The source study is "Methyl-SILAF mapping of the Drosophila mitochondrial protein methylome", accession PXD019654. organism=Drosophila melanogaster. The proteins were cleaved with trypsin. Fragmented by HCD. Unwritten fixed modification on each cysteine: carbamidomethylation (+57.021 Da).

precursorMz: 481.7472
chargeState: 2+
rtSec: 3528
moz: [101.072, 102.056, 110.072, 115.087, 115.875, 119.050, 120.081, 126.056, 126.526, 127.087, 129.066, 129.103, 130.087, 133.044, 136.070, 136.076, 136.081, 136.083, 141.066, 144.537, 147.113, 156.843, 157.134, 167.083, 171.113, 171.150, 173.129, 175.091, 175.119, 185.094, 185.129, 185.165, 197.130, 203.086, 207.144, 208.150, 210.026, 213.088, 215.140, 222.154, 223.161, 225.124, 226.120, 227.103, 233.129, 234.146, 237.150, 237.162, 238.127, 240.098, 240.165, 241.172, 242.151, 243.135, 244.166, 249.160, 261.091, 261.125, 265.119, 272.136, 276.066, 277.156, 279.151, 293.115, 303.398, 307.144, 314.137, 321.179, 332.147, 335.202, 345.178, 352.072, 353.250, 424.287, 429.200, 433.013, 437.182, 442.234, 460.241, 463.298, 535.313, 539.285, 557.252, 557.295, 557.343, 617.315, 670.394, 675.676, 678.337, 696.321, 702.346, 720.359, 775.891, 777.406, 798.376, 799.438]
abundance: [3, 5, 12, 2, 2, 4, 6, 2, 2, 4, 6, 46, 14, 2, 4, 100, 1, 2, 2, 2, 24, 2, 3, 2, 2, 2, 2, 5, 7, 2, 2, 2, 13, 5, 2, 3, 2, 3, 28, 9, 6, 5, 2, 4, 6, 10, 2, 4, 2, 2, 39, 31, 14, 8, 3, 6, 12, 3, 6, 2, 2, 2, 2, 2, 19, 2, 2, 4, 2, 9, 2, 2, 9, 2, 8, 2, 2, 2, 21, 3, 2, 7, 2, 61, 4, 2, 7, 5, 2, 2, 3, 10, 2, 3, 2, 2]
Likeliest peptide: ELYPPESK (confidence 98%)
Calculated monoisotopic mass: 961.4757 Da
Precursor mass error: +4.3 ppm
Cleavages seen: 5 of 7
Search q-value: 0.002
Protein match: GEO10187p1 (Dmel\CG14483, Q4QPR8)
Protein positions: 41-48
Observed mass: 961.480 Da
Marked peaks:
mz,ion
136.076,imm. Y
557.295,y5
129.103,y1-H2O
215.140,a2
147.113,y1
460.241,y4
130.087,y1-NH3
234.146,y2
720.359,y6
243.135,b2
539.285,y5-H2O
233.129,YP-CO internal
249.160,LY-CO internal
102.056,a1
225.124,b2-H2O
227.103,PE internal
702.346,y6-H2O
261.125,YP internal
277.156,LY internal
345.178,y3-H2O
442.234,y4-H2O
314.137,PES internal
798.376,b7-H2O
279.151,y5++